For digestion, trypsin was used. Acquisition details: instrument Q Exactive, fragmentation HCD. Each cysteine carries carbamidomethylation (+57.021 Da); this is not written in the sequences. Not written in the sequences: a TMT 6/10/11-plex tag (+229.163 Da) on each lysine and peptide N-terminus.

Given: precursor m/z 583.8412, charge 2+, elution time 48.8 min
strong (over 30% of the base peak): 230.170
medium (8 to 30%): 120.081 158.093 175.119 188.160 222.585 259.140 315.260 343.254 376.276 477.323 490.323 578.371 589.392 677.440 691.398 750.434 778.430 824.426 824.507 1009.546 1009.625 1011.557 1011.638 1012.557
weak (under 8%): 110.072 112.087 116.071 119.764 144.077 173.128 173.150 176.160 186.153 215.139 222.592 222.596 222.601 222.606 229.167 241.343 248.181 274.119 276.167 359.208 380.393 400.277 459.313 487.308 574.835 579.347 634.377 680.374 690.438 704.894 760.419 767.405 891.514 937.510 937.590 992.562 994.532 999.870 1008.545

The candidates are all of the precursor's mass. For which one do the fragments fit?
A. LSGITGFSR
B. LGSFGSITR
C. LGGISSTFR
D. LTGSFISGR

LGSFGSITR, listed as B. The b and y ion matches total 6 for A, 13 for B, 6 for C and 4 for D.

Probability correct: 99%
Fragment assignments: 112.087 -> imm R-NH3, 120.081 -> imm F, 158.093 -> y1-NH3, 175.119 -> y1, 230.170 -> cleaved tag, 259.140 -> y2-NH3, 276.167 -> y2, 315.260 -> a1, 343.254 -> b1, 400.277 -> b2, 459.313 -> a3, 487.308 -> b3, 574.835 -> parent-H2O 2+, 634.377 -> b4, 680.374 -> y6, 691.398 -> b5, 750.434 -> a6, 760.419 -> b6-H2O, 767.405 -> y7, 778.430 -> b6, 824.426 -> y8, 891.514 -> b7, 992.562 -> b8